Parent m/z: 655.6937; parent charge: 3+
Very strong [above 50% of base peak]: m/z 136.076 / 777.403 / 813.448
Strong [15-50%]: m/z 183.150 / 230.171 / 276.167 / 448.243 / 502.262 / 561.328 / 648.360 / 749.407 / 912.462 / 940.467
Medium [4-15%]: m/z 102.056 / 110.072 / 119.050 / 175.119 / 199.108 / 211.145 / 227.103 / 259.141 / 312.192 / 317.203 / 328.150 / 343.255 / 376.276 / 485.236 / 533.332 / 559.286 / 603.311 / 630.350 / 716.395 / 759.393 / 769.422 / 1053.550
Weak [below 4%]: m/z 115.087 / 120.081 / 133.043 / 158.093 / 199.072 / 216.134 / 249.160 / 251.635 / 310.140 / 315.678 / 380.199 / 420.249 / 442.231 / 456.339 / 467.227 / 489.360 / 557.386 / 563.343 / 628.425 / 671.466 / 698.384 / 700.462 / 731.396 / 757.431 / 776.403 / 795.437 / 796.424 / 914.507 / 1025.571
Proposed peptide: (tmt)-SMLSEYIVPLTPETR
Conf.: 0.99
Lower-ranked matches: none close
Formula: C85[13C]4H146N19[15N]O27S
Monoisotopic mass: 1964.0492 Da
Cleavages seen: 13 of 14
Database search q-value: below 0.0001
Precursor neutral mass: 1964.059 Da
Explained peaks: imm E (102.056), imm Y (136.076), y1-NH3+ (158.093), y1+ (175.119), internal PL-CO (183.150), internal TP (199.108), internal PL (211.145), internal PE (227.103), tag ion (230.171), y4++ (251.635), y2-NH3+ (259.141), y2+ (276.167), internal TPE-H2O (310.140), internal PLT (312.192), b1+ (317.203), internal TPE (328.150), a2+ (420.249), b2+ (448.243), y4-NH3+ (485.236), y4+ (502.262), a3+ (533.332), b3+ (561.328), y5+ (603.311), b4-H2O+ (630.350), b4+ (648.360), y6-H2O+ (698.384), y6+ (716.395), a5+ (749.407), b5-H2O+ (759.393), b5+ (777.403), y7-H2O+ (795.437), y7-NH3+ (796.424), y7+ (813.448), b6+ (940.467), b7+ (1053.550)

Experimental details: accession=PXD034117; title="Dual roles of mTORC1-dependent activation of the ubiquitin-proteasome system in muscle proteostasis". Organism(s): Mus musculus. The sample: material: skeletal muscle. Peptides were produced with trypsin as the protease. MS used: Q Exactive HF.